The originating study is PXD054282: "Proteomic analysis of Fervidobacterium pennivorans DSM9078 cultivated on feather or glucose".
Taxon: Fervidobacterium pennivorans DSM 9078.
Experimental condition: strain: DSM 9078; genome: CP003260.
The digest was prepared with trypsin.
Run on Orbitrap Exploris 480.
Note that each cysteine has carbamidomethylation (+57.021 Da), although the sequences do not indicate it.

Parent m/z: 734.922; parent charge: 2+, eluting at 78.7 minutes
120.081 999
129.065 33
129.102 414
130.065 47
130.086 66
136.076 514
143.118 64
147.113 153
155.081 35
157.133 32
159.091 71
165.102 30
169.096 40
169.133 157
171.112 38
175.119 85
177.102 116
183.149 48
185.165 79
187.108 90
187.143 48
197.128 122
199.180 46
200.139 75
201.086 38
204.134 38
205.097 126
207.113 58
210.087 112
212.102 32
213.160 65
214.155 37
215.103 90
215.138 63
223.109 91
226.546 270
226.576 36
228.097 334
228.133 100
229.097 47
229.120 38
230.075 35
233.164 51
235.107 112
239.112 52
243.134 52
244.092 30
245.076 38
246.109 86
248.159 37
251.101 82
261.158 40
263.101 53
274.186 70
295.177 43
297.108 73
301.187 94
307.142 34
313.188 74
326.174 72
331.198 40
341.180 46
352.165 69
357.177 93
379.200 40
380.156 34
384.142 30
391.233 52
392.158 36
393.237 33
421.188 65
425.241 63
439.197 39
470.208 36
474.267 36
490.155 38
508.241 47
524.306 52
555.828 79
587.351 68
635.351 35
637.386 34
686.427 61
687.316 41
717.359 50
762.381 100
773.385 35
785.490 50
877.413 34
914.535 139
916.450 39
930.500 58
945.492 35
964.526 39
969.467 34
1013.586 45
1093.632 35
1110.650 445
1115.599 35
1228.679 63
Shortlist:
  GSTIPVEVVLNNVK	very high, 99%
PTMs: none
Calculated mass: 1467.8297 Da
Share of listed intensity explained: 24%
Cleavages seen: 9 of 13
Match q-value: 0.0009
Protein: ABC-type multidrug transport system, permease component (Ferpe_0957, H9UC24)
Ion assignments: y1-H2O at 129.102 | y1-NH3 at 130.086 | y1 at 147.113 | b3-H2O at 228.097 | b3 at 246.109 | b4-H2O at 341.180 | y4 at 474.267 | y10++ at 555.828 | y5 at 587.351 | y6 at 686.427 | y7 at 785.490 | y8 at 914.535 | y9 at 1013.586 | y10-NH3 at 1093.632 | y10 at 1110.650